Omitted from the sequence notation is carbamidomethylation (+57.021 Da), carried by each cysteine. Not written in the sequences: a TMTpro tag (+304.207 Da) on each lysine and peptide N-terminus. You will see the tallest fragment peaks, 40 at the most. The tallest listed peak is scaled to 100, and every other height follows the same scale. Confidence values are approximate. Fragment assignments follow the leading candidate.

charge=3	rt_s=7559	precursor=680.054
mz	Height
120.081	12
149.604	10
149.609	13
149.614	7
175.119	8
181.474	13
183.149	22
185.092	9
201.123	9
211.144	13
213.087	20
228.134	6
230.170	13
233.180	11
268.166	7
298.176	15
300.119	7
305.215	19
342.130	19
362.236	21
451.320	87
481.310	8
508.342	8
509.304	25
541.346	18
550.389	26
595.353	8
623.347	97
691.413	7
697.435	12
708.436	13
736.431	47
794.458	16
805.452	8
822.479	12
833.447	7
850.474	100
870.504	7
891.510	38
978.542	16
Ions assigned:
* 120.081 = imm. F
* 183.149 = internal PL-CO
* 185.092 = internal SP
* 201.123 = internal LS
* 211.144 = internal PL
* 213.087 = internal PD
* 228.134 = internal NL
* 298.176 = internal PLS
* 300.119 = internal SPD
* 305.215 = intact tag
* 342.130 = internal PDE
* 362.236 = b1
* 451.320 = y1
* 481.310 = a2
* 509.304 = b2
* 550.389 = y2
* 595.353 = a3
* 623.347 = b3
* 708.436 = a4
* 736.431 = b4
* 794.458 = y4
* 822.479 = a5
* 833.447 = b5-NH3
* 850.474 = b5
* 891.510 = y5
* 978.542 = y6
First choice: GFNLNPLSPDEVK
Probability: 99%
Other contenders: none close
Modifications: only the fixed ones | Formula: C80[13C]14H150N18[15N]4O27 | Monoisotopic mass: 2037.1392 Da | Bonds covered: 10 of 12 | Source protein: p53 and DNA damage-regulated protein 1 (Pdrg1, P59048) | Residues: 113-125 | Protein's organism: Mus musculus

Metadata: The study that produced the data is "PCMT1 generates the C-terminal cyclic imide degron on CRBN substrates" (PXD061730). The study's record names Homo sapiens and Mus musculus. The sample: run type: fraction series; material: hippocampus; tmt channels: wild type and Crbn knockout mice (4 each); fraction: 14. Proteins were cut into peptides with trypsin. Instrument = Orbitrap Eclipse; fragmentation = HCD.